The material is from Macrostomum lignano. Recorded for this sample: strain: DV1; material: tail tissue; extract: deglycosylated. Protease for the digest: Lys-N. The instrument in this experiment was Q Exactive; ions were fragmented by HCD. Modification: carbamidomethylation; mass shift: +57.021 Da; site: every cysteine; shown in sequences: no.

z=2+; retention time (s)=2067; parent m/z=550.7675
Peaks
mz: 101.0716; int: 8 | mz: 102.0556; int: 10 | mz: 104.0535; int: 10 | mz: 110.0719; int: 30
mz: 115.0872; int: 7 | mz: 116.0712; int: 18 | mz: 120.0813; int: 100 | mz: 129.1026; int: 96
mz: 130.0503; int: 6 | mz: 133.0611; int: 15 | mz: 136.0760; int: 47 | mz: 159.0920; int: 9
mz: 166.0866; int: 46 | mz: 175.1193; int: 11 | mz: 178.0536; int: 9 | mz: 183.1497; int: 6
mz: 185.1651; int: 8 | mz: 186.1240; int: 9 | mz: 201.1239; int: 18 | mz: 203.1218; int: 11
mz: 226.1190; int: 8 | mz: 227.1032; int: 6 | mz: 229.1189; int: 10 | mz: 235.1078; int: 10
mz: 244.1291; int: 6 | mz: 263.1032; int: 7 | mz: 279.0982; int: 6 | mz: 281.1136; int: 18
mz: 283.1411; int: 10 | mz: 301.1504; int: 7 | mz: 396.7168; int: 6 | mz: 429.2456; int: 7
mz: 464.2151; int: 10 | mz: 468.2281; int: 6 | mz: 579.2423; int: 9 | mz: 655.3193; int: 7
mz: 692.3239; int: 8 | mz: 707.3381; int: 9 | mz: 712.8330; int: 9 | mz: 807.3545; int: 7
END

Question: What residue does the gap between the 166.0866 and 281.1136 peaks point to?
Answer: The match is aspartate (D): gap 115.0270, residue mass 115.0269.

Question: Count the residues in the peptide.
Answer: Residue count: 9.

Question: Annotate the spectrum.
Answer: 166.0866 is y1 +F, 281.1136 is y2 +D, 244.1291 is b2 +KD, 301.1504 is b3 +G, 429.2456 is b4 +K, 707.3381 is b6 +YD, 468.2281 is b8^2 +LD, 263.1032 is y2-H2O, 226.1190 is b2-H2O, 227.1032 is b2-NH3, 283.1411 is b3-H2O, 186.1240 is int. GK, 201.1239 is int. DL-CO, 229.1189 is int. DL, 279.0982 is int. YD, 464.2151 is int. DGKY, 120.0813 is immonium F, 136.0760 is immonium Y

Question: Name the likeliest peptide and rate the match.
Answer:
* KDGKYDLDF, 0.99

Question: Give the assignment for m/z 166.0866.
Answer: What appears at m/z 166.0866 is y1, namely the last residue (F), charge 1+.